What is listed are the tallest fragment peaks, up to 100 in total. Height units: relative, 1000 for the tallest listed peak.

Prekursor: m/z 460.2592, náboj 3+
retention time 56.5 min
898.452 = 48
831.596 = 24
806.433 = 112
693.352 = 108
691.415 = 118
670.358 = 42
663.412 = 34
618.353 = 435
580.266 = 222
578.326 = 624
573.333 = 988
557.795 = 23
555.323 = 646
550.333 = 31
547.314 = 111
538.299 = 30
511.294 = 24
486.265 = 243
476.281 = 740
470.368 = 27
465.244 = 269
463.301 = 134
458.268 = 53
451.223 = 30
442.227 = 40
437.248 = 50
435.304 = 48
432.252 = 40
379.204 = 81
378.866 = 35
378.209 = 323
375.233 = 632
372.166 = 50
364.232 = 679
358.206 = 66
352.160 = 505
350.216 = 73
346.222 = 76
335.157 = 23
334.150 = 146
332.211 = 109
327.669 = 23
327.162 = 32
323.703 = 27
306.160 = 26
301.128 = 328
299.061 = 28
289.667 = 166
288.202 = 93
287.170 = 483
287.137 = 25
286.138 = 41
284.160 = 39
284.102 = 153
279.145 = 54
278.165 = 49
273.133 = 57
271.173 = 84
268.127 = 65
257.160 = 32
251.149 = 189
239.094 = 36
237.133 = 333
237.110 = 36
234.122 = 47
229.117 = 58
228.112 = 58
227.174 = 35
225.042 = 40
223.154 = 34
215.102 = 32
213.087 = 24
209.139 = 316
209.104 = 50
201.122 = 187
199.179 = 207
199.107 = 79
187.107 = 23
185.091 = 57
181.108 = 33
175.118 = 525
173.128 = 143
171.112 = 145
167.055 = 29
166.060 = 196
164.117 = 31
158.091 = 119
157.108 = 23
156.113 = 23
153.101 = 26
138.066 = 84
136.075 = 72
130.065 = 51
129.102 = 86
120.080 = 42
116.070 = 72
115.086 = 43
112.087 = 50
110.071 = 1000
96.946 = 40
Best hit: IIHVDIDPTSIR (near certain)
Modifications: none; Chemical formula: C61H103N17O19; Calculated monoisotopic mass: 1377.7616 Da; Precursor mass error: -4.2 ppm; Matched intensity: 72%; Backbone bonds with an ion: 10 of 11; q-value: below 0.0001; Protein match: Acetolactate synthase (ilvI, A0A0K2G8J7); Location: 297-308; Taxon: Nitrospira moscoviensis; Measured neutral mass: 1377.756 Da; Order not fixed by the main ion series: none
Ion assignments:
imm. H: 110.071
y(5): 573.333
y(4): 476.281
b(3): 364.232
y(5)-H2O: 555.323
y(3): 375.233
b(5): 578.326
y(1): 175.118
int. HVD: 352.160
y(5)^2: 287.170
int. HV: 237.133
int. HV-CO: 209.139
int. IHVD: 465.244
a(2): 199.179
int. IH: 251.149
int. SI: 201.122
b(5)^2: 289.667
int. PT-CO: 171.112
int. SI-CO: 173.128
b(4): 463.301
y(1)-NH3: 158.091
b(6): 691.415
b(7): 806.433
y(2): 288.202
y(2)-NH3: 271.173
int. PT: 199.107
b(3)-H2O: 346.222
int. IHV: 350.216
y(3)-NH3: 358.206
int. PTS-H2O: 268.127
int. DI: 229.117
int. DP-CO: 185.091
y(4)-H2O: 458.268
imm. R-NH3: 112.087
y(5)-H2O^2: 278.165
y(8)-H2O: 898.452
a(4): 435.304
int. PTS: 286.138
b(2): 227.174
a(6): 663.412
int. IH-CO: 223.154
int. VD: 215.102
a(5): 550.333
int. DP: 213.087
y(1)-H2O: 157.108
int. VD-CO: 187.107

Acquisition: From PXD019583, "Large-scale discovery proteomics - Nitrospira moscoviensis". The sample was obtained from Nitrospira moscoviensis. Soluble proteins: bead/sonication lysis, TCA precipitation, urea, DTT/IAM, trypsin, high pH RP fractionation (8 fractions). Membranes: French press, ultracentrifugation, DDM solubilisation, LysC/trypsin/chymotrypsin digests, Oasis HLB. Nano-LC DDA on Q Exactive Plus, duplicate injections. Enzyme used for proteolysis: trypsin.